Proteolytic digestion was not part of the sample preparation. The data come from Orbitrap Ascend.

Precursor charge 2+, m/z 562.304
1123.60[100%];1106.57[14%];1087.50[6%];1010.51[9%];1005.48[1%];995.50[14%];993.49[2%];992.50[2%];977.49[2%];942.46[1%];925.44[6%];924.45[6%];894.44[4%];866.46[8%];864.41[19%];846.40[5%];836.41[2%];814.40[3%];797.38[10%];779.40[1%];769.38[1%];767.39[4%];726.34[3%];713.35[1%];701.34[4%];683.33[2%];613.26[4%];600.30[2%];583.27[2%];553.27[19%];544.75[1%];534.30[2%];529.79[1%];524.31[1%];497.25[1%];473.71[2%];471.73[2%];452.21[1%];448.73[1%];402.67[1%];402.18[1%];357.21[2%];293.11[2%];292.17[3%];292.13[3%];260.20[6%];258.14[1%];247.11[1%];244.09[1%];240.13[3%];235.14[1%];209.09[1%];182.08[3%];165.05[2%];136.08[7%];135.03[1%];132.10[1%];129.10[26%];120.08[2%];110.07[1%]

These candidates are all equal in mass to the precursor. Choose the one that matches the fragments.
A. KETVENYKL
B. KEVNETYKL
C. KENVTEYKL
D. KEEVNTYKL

KEVNETYKL, choice B.

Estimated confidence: 99%
Peak labels:
132.10 y1
136.08 immonium Y
240.13 b2-H2O
258.14 b2
260.20 y2
357.21 b3
524.31 y4
583.27 b5-NH3
600.30 b5
683.33 b6-H2O
701.34 b6
767.39 y6
836.41 a7
846.40 b7-H2O
864.41 b7
866.46 y7
977.49 y8-H2O
992.50 b8
995.50 y8
1123.60 parent